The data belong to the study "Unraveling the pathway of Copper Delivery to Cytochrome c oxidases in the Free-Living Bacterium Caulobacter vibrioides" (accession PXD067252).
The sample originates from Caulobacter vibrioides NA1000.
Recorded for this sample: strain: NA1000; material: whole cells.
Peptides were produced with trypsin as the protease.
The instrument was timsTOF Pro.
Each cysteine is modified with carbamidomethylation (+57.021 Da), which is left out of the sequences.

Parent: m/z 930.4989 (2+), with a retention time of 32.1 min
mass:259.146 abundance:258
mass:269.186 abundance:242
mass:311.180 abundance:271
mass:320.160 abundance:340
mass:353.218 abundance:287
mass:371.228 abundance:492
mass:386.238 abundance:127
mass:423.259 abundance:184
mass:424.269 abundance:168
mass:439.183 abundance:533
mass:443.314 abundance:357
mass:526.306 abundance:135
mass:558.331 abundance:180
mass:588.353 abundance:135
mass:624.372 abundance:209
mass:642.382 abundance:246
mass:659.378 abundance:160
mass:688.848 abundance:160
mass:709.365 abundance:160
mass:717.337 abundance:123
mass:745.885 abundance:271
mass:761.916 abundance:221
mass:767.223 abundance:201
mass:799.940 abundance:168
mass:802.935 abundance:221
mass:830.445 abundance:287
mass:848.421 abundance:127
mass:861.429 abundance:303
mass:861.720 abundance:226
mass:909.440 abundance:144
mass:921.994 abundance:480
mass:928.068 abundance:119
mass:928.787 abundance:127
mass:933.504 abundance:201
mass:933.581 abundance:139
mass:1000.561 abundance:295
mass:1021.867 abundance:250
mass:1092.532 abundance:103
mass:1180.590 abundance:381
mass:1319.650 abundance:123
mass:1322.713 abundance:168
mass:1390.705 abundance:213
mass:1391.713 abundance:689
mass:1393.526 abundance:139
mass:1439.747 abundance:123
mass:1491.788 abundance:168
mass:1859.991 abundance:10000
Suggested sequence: GVTLVATSNRPPEDLYK (90%)
Molecular formula: C82H134N22O27
Monoisotopic mass: 1858.9789 Da
Matched intensity: 62%
Source protein: Cell division protein ZapE (zapE, A0A0H3CC45)
Location: 166-182
Precursor neutral mass: 1858.983 Da
Residues whose order the peaks leave open: G1-L4, S8-R10, P11-E13, L15-K17
Peak annotations: 353.218 b4-H2O; 371.228 b4; 423.259 y3; 624.372 b7-H2O; 642.382 b7; 861.429 y7; 921.994 precursor-NH3++; 1319.650 y11; 1322.713 b13; 1390.705 y12; 1859.991 precursor